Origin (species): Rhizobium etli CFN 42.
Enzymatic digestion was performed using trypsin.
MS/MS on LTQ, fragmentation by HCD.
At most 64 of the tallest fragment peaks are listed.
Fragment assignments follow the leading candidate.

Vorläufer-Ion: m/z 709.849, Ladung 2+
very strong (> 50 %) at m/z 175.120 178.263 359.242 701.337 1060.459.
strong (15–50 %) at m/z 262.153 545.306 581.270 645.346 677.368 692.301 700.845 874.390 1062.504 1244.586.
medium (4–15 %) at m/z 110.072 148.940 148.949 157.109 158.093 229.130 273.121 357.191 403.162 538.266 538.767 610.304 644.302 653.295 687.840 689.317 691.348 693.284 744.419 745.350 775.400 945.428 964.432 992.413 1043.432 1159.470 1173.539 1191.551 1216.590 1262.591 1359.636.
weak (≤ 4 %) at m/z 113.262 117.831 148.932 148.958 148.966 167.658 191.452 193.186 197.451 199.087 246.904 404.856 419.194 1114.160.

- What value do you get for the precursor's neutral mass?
  1417.683 Da, which is the difference m/z − 1.00728 multiplied by 2.

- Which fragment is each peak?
  175.120: y1 +R, 359.242: y3 +LA, 545.306: y5 +AD, 775.400: y7 +TE, 1062.504: y10 +SAE, 1191.551: y11 +E, 1262.591: y12 +A, 357.191: b3 +RAE, 644.302: b6 +SAE, 745.350: b7 +T, 874.390: b8 +E, 945.428: b9 +A, 1060.459: b10 +D, 1173.539: b11 +L, 1244.586: b12 +A, 157.109: y1-18, 158.093: y1-17, 229.130: y2-17, 1043.432: b10-17, 1216.590: a12, 700.845: precursor-18^2, 701.337: precursor-17^2

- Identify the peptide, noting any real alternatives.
    RAESAETEADLAR | 99%

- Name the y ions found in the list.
  y1, y3, y5, y7, y10, y11 and y12.